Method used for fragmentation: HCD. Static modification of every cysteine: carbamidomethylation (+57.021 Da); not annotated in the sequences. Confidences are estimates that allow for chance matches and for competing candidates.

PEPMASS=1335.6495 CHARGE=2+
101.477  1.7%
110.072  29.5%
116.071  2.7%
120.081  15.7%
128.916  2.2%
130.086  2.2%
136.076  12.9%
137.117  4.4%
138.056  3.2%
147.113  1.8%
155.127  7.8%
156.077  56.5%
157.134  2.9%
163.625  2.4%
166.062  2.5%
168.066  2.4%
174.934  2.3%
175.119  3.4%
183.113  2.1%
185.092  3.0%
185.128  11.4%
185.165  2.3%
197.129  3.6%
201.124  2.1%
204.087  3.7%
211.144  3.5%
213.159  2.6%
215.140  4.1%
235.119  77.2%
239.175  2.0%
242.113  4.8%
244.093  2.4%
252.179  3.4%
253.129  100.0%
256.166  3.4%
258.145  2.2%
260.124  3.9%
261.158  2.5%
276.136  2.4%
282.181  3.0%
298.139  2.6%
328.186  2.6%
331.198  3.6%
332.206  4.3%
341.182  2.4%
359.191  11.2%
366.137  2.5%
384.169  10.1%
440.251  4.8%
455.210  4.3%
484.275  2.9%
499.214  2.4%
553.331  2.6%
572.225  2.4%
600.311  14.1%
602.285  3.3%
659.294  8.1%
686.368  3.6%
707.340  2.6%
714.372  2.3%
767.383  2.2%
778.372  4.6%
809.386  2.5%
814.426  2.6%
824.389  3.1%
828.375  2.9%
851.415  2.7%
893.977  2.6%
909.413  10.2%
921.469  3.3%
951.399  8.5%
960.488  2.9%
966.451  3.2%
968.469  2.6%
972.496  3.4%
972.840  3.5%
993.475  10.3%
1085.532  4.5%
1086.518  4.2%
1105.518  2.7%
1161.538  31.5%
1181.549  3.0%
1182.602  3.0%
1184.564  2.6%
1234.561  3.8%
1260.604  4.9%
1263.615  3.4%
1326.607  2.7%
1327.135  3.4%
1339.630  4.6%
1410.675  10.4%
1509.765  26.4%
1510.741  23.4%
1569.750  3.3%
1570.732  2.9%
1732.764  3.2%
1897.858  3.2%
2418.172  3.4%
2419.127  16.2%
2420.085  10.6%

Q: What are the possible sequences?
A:
- TTGVVLDSGDGVTHAVPIYEGFAMPH 99%

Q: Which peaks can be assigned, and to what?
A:
| m/z | ion |
|---|---|
| 110.07 | immonium H |
| 120.08 | immonium F |
| 136.08 | immonium Y |
| 156.08 | y1 |
| 183.11 | internal-VT-H2O |
| 185.09 | b2-H2O |
| 185.17 | internal-VL-CO |
| 197.13 | internal-VP |
| 201.12 | internal-VT |
| 211.14 | internal-PI |
| 213.16 | internal-VL |
| 235.12 | y2-H2O |
| 242.11 | b3-H2O |
| 253.13 | y2 |
| 256.17 | internal-GVV |
| 258.15 | internal-TGV |
| 260.12 | b3 |
| 276.14 | internal-GFA |
| 328.19 | internal-VLD |
| 331.20 | a4 |
| 341.18 | b4-H2O |
| 359.19 | b4 |
| 384.17 | y3 |
| 440.25 | b5-H2O |
| 455.21 | y4 |
| 553.33 | b6-H2O |
| 602.29 | y5 |
| 659.29 | y6 |
| 686.37 | b7 |
| 707.34 | internal-PIYEGF |
| 951.40 | y8 |
| 1161.54 | y10 |
| 1184.56 | b13-H2O |
| 1260.60 | y11 |
| 1327.14 | prec-NH3 2+ |
| 1339.63 | b14 |
| 1410.68 | b15 |
| 1509.77 | b16 |
| 1569.75 | y14 |
| 1897.86 | y18 |
| 2418.17 | b24 |

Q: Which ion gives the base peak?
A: Peak at m/z 253.129, assigned y2: the last 2 residues (PH), charge 1+.

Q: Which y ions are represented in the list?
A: y1, y2, y3, y4, y5, y6, y8, y10, y11, y14 and y18.